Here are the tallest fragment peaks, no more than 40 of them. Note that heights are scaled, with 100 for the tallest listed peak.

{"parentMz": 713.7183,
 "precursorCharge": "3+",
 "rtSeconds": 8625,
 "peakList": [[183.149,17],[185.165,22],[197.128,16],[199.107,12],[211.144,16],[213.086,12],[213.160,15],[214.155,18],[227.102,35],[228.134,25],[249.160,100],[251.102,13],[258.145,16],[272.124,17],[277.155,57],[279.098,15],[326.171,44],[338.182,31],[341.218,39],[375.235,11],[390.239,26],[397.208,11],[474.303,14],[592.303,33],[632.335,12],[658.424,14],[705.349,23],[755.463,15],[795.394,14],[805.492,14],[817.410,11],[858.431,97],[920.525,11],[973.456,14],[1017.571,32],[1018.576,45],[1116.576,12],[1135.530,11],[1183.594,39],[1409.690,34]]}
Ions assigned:
249.160: a2
858.431: y7
277.155: b2
326.171: int. PLD
1183.594: y10
341.218: int. LVQ
227.102: int. PE
1409.690: y12
592.303: y10^2+
390.239: b3
228.134: int. VQ
705.349: y12^2+
185.165: int. LV-CO
183.149: int. LP-CO
258.145: y2-NH3
211.144: int. LP
213.160: int. LV
973.456: y8
199.107: int. PE-CO
632.335: y5
213.086: int. DP
817.410: y14-NH3^2+
Putative IDs:
1. YILVQLPEPLDPENKDQK (90%)
Formula: C97H155N23O31; Calculated monoisotopic mass: 2138.1259 Da; Error: +3.3 ppm; Bond coverage: 7 of 17; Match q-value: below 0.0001; Source protein: site-specific DNA-methyltransferase (adenine-specific) (mod, Q8KDY6); Location: 469-486; Species: Chlorobaculum tepidum; Stretches of unproven order: Y1-I2, V4-L6, P7-E8, P9-L10, P12-E13, N14-K18

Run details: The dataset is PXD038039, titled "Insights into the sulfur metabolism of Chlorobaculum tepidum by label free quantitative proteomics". Taxon: Chlorobaculum tepidum TLS. Experimental condition: material: whole cell lysate; time: 40 hours post incubation. The protein sample was treated with trypsin for digestion. Fragmentation: HCD.